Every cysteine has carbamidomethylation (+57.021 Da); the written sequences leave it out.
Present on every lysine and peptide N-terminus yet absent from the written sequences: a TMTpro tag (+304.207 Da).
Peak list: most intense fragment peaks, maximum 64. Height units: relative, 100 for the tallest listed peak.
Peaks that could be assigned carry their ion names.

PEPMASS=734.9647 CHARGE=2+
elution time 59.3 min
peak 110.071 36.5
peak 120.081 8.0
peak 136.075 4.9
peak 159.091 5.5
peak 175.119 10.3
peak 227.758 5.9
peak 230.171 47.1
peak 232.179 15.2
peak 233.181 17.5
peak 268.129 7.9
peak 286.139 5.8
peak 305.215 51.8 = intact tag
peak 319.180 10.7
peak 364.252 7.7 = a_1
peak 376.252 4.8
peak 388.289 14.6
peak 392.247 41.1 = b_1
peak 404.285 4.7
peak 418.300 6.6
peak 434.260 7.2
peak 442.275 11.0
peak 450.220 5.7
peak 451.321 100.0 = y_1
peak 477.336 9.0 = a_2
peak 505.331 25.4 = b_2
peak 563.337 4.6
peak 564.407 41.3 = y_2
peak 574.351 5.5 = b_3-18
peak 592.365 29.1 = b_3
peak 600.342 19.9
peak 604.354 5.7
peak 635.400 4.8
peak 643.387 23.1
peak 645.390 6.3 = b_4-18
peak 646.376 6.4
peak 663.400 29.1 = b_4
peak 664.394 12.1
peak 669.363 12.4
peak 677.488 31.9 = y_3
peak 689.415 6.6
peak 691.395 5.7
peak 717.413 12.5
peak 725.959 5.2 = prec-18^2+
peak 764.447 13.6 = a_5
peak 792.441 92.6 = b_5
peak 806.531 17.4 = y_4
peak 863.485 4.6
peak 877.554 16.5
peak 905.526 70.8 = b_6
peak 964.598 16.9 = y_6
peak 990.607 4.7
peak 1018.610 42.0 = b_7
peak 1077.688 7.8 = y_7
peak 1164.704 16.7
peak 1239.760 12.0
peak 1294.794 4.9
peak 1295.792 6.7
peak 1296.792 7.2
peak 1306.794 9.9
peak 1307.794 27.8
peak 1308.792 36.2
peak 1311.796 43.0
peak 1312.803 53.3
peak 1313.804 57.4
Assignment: SLSAELLK
Est. probability: 0.99
Next best: n/a
Modifications: only the fixed ones; Elemental formula: C54[13C]14H119N11[15N]4O19; Error: -0.6 ppm; Explained intensity: 50%; Protein match: Spindle assembly abnormal protein 6 homolog (SASS6, Q6UVJ0); Protein positions: 375-382

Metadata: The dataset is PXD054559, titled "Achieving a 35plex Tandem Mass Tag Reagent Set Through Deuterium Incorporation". The analysed material came from Homo sapiens. Experimental condition: material: cells. Protein cleavage by trypsin. Fragmentation was done with HCD.